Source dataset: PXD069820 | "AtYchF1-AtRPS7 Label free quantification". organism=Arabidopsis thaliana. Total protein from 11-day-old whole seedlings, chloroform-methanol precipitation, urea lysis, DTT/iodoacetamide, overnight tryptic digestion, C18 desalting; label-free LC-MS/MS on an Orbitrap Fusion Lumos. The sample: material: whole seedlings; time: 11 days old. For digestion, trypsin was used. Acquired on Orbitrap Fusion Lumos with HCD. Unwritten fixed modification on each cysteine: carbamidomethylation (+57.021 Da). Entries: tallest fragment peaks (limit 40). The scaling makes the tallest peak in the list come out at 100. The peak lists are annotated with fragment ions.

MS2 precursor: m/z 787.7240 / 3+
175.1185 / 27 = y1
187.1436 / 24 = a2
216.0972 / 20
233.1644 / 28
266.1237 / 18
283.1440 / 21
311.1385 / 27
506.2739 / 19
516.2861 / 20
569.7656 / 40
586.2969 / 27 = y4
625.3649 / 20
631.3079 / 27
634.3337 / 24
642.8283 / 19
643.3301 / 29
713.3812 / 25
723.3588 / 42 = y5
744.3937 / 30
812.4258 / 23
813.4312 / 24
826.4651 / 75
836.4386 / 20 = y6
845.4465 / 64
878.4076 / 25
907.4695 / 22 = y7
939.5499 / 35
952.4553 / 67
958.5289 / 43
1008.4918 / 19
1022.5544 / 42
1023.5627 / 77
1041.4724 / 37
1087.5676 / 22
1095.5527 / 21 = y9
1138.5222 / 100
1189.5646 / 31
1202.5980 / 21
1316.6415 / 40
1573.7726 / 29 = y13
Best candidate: ITNTDDKPFSFSTALHTYFR
Reliability: 0.90
Competing matches: n/a
PTMs: none | Calculated monoisotopic mass: 2360.1437 Da | Matched intensity: 16% | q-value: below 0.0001 | Measured neutral mass: 2360.150 Da | Residues the ladder does not order: I1-K7, P8-F11, S12-T13, T17-F19